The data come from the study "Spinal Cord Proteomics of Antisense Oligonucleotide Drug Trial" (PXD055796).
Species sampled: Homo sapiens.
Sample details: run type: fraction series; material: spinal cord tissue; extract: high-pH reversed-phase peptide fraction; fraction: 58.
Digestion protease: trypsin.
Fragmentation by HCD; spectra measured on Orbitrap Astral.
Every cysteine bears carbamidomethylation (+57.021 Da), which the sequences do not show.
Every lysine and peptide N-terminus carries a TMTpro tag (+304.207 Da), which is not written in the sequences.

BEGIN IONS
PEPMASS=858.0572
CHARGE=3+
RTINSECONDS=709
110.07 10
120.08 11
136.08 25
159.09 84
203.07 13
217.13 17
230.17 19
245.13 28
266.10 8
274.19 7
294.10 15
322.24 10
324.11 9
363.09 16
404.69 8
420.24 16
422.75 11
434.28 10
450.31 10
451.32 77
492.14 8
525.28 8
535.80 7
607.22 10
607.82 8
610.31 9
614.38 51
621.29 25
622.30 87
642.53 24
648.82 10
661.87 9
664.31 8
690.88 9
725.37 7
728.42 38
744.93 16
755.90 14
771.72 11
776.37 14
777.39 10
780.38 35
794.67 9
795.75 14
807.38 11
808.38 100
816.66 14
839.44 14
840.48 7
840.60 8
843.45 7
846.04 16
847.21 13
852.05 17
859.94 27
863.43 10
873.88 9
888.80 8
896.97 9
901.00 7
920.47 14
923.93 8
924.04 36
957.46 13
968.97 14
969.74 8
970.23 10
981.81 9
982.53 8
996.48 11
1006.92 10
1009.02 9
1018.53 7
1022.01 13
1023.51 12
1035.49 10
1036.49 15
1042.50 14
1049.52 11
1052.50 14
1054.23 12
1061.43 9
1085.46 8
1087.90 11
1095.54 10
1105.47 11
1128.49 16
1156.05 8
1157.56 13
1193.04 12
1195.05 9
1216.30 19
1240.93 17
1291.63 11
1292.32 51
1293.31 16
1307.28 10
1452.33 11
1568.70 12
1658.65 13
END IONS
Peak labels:
- 451.32: y1 +K
- 614.38: y2 +Y
- 728.42: y3 +N
- 420.24: b1 +D
- 622.30: b3 +SD
- 808.38: b4 +W
- 1052.50: b6 +PF
- 1658.65: b11
- 873.88: y11-H2O^2
- 780.38: a4
- 852.05: precursor-H2O^3
- 363.09: int(CSD)
- 492.14: int(CSDE)
- 607.22: int(PFCSD)
- 120.08: F immonium
- 136.08: Y immonium
- 159.09: W immonium
Candidates:
1. DSDWPFCSDEDWNYK (0.99)
Elemental formula: C103[13C]14H160N22[15N]4O37S; Share of listed intensity explained: 37%; Source protein: Fibrinogen alpha chain (FGA, P02671); Residues: 49-63; Protein's organism: Homo sapiens; Observed mass: 2571.150 Da; Order taken from the database: S2-D3, P5-F6, C7-D11